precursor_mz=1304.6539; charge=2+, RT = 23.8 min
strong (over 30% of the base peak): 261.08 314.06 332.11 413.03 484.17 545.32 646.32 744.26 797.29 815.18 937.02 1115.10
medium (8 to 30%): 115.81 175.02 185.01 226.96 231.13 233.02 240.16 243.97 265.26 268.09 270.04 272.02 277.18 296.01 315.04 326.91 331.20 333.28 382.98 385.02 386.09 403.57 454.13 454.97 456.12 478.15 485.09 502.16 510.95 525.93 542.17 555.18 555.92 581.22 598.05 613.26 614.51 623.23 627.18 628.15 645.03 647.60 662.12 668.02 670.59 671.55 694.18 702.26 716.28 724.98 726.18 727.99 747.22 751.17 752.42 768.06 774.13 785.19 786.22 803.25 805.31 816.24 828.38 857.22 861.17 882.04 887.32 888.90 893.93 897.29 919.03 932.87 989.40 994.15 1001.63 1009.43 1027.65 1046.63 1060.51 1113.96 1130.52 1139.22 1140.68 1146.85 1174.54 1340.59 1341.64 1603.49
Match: M[+15.9949]LAPSEVAPINEPPSATQITQNQR [near certain]
Modified residues: oxidation on M1; Elemental formula: C110H182N32O39S; Error: -1.2 ppm; Intensity explained: 35%; Cleavages seen: 9 of 23; Organism: Drosophila melanogaster; Order not shown by the fragments: M1-L2, P4-V7, P9-E12, P13-T17, Q18-I19, Q21-Q23
Labelled peaks: 261.08 -> b2+ | 332.11 -> b3+ | 646.32 -> y5+ | 744.26 -> b7+ | 815.18 -> b8+ | 545.32 -> y4+ | 314.06 -> b3-H2O+ | 797.29 -> b8-H2O+ | 1340.59 -> y12+ | 716.28 -> a7+ | 1139.22 -> y21++ | 175.02 -> y1+ | 233.02 -> a2+ | 816.24 -> b8+ iso1 | 887.32 -> y7+ | 1174.54 -> y22++ | 1341.64 -> y12+ iso1 | 627.18 -> b6-H2O+ | 932.87 -> y17++

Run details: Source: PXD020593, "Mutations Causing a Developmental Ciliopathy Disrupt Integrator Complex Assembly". Organisms in this study: Drosophila melanogaster and Homo sapiens. Experimental condition: strain: S2. The sample was digested using trypsin. Which instrument? Orbitrap Fusion. Fragment m/z values are accurate only to about 0.5.